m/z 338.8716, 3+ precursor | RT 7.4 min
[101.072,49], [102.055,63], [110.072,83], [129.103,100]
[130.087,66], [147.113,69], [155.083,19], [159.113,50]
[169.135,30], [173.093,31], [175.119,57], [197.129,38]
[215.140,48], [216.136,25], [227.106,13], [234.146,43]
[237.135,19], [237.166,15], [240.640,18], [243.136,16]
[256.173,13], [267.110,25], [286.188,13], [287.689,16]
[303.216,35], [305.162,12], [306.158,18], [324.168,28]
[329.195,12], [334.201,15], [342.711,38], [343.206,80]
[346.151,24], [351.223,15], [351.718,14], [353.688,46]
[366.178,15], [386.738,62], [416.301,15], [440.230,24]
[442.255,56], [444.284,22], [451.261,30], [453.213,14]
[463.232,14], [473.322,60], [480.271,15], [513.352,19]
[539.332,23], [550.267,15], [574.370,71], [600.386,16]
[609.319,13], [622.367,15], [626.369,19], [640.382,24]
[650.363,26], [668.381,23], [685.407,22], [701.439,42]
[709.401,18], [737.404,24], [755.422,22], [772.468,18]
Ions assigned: y1 +K = 147.113, y2 +S = 234.146, y4 +PL = 444.284, y5 +R = 600.386, y6 +T = 701.439, y6^2 = 351.223, y7 +A = 772.468, y7^2 = 386.738, y8^2 +E = 451.261, b2 +IE = 243.136, b6 = 668.381, y1-H2O = 129.103, y1-NH3 = 130.087, y2-H2O = 216.136, y6-NH3^2 = 342.711, y8-H2O^2 = 442.255, b6-H2O = 650.363, a2 = 215.140, a6 = 640.382, int ATR = 329.195, immonium E = 102.055
Top candidate: IEATRPLSK [99%]
Modified residues: none; Chemical formula: C44H79N13O14; Precursor error: +5.9 ppm; Share of listed intensity explained: 41%; Cleavages seen: 8 of 8; Source protein: Small ribosomal subunit protein uS17m (MRPS17, Q03246); Residues: 60-68; Measured neutral mass: 1013.593 Da

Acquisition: The sample comes from Saccharomyces cerevisiae. The digest was prepared with trypsin. Ion dissociation was performed by HCD.